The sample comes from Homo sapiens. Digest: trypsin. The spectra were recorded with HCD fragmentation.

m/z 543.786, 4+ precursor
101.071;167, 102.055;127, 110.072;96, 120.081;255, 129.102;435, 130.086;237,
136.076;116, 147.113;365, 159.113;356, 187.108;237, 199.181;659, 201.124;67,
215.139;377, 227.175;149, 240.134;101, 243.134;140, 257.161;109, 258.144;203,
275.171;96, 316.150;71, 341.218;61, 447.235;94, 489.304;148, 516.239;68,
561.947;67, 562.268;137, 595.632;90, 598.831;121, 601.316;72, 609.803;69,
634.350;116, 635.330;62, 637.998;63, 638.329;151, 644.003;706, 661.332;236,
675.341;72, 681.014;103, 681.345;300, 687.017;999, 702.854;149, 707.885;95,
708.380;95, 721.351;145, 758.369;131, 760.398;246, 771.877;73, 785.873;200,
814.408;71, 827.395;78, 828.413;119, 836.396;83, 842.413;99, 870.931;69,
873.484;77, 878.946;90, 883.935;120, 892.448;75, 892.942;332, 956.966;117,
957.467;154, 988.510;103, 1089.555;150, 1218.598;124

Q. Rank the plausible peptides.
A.
1. LEERTEFAHRIWDTLQK | 0.99

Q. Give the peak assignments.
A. Imm-Q (101.071), Imm-E (102.055), Imm-H (110.072), Imm-F (120.081), y1-H2O (129.102), y1-NH3 (130.086), y1 (147.113), a2 (215.139), b2 (243.134), y2-H2O (257.161), y2-NH3 (258.144), y2 (275.171), y4 (489.304), internal EERT (516.239), b13+++ (561.947), b14+++ (595.632), y9++ (598.831), y10++ (634.350), y15+++ (644.003), y16+++ (687.017), y11++ (707.885), b6 (758.369), y13-NH3++ (814.408), b13++ (842.413), b14-H2O++ (883.935), b14++ (892.942)